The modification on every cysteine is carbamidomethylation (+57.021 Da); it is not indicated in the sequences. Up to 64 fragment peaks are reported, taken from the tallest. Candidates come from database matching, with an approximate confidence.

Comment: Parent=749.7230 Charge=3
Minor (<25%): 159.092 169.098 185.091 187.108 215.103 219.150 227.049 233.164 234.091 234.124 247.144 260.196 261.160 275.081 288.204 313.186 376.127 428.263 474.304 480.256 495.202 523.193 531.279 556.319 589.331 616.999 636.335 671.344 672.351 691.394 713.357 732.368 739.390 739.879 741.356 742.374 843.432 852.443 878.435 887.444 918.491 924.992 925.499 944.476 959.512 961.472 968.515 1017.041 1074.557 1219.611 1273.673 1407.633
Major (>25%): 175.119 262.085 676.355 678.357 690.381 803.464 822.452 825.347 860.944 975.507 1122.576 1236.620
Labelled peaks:
mz,ion
159.092,imm. W
187.108,a2
215.103,b2
260.196,y2
313.186,PSK internal
480.256,y8++
671.344,b7
678.357,y20+++
713.357,b15++
739.390,y14++
822.452,y7
852.443,y17-NH3++
860.944,y17++
924.992,y18++
925.499,y18++ isotope
959.512,y8
968.515,y19++
1017.041,y20++
1074.557,y21++
1273.673,y12
Proposed peptide: VDPSKGSVGFGSGLHGWAFTLK
Confidence in the match: 99%
Could also be: none
Modified residues: none; Chemical formula: C104H155N27O29; Calculated mass: 2246.1484 Da; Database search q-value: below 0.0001; Source protein: Tr-type G domain-containing protein (A0A7M7G7I0); Location: 208-229; Order taken from the database: G6-S7, G9-F10, G11-L14, G16-T20, L21-K22

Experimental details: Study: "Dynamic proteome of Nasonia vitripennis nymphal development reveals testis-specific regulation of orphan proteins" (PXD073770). The sample is from Nasonia vitripennis. Peptides were produced with trypsin as the protease. The spectra were recorded on Q Exactive HF.